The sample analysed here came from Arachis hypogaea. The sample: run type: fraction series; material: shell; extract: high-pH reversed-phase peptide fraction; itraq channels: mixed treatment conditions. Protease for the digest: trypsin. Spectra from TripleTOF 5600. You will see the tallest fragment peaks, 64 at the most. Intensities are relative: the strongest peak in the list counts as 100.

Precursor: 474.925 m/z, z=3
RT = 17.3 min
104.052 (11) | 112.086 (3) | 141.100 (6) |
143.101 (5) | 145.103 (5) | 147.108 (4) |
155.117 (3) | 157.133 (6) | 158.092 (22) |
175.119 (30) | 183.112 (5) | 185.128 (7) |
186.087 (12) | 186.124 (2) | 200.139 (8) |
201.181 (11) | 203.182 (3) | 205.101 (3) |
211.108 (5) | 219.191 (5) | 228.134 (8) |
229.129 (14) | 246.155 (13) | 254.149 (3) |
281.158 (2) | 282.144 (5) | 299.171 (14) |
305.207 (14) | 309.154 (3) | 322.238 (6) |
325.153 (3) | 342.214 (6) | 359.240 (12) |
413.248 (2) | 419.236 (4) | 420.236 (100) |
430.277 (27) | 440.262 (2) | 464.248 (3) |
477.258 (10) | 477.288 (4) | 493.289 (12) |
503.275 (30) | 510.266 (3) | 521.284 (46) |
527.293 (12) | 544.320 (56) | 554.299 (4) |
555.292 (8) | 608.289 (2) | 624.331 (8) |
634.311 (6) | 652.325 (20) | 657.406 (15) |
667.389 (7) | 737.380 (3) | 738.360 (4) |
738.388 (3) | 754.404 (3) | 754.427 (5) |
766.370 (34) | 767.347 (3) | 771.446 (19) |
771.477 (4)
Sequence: [iTRAQ8plex]-DTMNINALAR
Probability: 99%
PTMs: an iTRAQ 8-plex tag on the N-terminus; Intensity explained: 78%; Bonds covered: 9 of 9; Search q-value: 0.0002; Measured neutral mass: 1421.753 Da; Stretches of unproven order: none
Annotated peaks: {"175.119": "y1 +R", "246.155": "y2 +A", "359.240": "y3 +L", "430.277": "y4 +A", "544.320": "y5 +N", "657.406": "y6 +I", "771.446": "y7 +N", "420.236": "b1 +[iTRAQ8plex]-D", "521.284": "b2 +T", "652.325": "b3 +M", "766.370": "b4 +N", "158.092": "y1-17", "229.129": "y2-17", "342.214": "y3-17", "413.248": "y4-17", "527.293": "y5-17", "754.427": "y7-17", "503.275": "b2-18", "634.311": "b3-18", "493.289": "a2", "624.331": "a3", "157.133": "int(AL-28)", "185.128": "int(AL)", "186.087": "int(NA)", "200.139": "int(NI-28)", "228.134": "int(NI)", "299.171": "int(INA)", "104.052": "M immonium", "112.086": "R-17 immonium"}